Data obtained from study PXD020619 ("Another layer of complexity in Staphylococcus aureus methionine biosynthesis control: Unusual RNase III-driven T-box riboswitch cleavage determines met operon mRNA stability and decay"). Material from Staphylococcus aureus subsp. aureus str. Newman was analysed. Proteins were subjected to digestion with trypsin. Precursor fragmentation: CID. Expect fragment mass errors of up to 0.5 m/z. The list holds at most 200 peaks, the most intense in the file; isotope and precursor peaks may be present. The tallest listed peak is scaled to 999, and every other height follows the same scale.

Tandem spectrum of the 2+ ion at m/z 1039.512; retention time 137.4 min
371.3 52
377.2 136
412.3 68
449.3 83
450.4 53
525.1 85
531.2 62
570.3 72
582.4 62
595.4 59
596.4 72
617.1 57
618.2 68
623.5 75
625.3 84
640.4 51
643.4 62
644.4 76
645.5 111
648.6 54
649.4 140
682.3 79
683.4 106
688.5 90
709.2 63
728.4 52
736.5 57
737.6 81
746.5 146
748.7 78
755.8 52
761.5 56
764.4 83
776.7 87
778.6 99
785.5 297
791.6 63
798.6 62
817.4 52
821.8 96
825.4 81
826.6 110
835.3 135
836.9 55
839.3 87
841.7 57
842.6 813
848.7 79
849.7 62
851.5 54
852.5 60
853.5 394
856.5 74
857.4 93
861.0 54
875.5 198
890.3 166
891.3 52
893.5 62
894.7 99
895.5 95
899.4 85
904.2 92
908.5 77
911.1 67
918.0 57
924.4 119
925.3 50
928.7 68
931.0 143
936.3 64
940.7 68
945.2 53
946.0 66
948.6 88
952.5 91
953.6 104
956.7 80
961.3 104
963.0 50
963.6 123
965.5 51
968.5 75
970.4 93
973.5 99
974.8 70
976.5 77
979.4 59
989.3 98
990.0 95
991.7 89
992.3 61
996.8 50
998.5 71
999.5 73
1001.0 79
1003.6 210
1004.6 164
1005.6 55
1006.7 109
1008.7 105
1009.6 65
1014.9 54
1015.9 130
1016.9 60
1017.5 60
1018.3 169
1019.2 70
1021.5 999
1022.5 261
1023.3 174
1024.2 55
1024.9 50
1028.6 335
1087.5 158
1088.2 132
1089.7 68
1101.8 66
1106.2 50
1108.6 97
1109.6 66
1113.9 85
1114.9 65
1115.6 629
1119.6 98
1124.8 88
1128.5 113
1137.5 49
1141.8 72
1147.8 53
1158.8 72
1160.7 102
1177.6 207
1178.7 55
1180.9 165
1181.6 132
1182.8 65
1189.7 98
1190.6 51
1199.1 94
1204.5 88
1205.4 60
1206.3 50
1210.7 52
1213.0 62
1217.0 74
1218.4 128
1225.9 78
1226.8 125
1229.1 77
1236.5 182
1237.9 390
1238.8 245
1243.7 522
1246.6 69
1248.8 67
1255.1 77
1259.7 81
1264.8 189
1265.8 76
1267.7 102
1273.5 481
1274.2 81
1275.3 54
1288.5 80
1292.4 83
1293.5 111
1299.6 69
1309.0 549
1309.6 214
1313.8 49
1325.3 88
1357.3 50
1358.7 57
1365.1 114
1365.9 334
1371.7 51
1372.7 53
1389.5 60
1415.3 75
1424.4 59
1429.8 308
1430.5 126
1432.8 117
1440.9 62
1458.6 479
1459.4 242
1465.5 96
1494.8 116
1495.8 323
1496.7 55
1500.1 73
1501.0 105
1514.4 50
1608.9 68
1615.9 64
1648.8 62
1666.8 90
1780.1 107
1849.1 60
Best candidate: YVEADAWQSWGPYLLSGK[+8.0142]
ID confidence: 99%
Modifications: a heavy SILAC label on K18
Calculated monoisotopic mass: 2077.0036 Da
Bond coverage: 9 of 17
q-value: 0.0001
Protein match: D-isomer specific 2-hydroxyacid dehydrogenase (NWMN_0801, A0A0H3KBQ5)
Residues: 125-142
Protein's organism: Staphylococcus aureus
Order taken from the database: Y1-A4, D5-A6, Y13-L14, L15-K18
Fragment matches:
y8	842.6
y10	1115.6
y11	1243.7
y9	1028.6
y12	1429.8
y7	785.5
b10	1236.5
b6	649.4
b7	835.3
b11	1293.5
b14	1666.8
y6	688.5
y4	412.3
y14	1615.9
b14-18	1648.8
b12-18	1372.7
b7-18	817.4